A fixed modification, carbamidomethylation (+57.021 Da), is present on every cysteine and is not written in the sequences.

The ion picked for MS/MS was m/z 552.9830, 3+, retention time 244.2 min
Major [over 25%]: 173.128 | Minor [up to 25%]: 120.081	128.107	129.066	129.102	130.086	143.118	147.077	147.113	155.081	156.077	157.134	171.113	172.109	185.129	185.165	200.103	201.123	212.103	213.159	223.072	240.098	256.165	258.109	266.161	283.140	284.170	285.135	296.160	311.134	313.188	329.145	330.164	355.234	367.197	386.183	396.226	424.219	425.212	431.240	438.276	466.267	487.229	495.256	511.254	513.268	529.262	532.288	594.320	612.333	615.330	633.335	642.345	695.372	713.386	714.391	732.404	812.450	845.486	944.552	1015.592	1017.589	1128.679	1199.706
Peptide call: SLEQALAVLVTTFHK [99%]
Modified residues: none | Molecular formula: C76H125N19O22 | Monoisotopic mass: 1655.9247 Da | Error: +1.5 ppm | Backbone bonds with an ion: 13 of 14 | Precursor neutral mass: 1655.927 Da | Stretches of unproven order: S1-L2
Assignments: 120.08 -> immonium F | 129.10 -> y1-H2O | 130.09 -> y1-NH3 | 143.12 -> internal AV-CO | 147.11 -> y1 | 157.13 -> internal AL-CO | 171.11 -> internal AV | 172.11 -> internal QA-CO | 173.13 -> a2 | 185.13 -> internal AL | 185.17 -> internal VL-CO | 200.10 -> internal QA | 201.12 -> b2 | 213.16 -> internal VL | 240.10 -> internal EQ-H2O | 256.17 -> internal ALA | 258.11 -> internal EQ | 266.16 -> y2-H2O | 284.17 -> y2 | 285.14 -> internal FH | 311.13 -> internal EQA-H2O | 313.19 -> internal QAL | 329.15 -> internal EQA | 330.16 -> b3 | 355.23 -> internal ALAV | 386.18 -> internal TFH | 431.24 -> y3 | 487.23 -> internal TTFH | 511.25 -> b5-H2O | 529.26 -> b5 | 532.29 -> y4 | 615.33 -> y5-H2O | 633.34 -> y5 | 642.35 -> b6 | 695.37 -> b7-H2O | 713.39 -> b7 | 714.39 -> y6-H2O | 732.40 -> y6 | 812.45 -> b8 | 845.49 -> y7 | 944.55 -> y8 | 1015.59 -> y9 | 1128.68 -> y10 | 1199.71 -> y11

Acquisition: Taxonomy: Homo sapiens. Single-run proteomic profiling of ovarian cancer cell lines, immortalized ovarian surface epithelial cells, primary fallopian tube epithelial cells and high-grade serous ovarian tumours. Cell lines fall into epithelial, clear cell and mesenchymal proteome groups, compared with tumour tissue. Recorded for this sample: material: cell line; strain: OVKATE. Fragmentation used: HCD.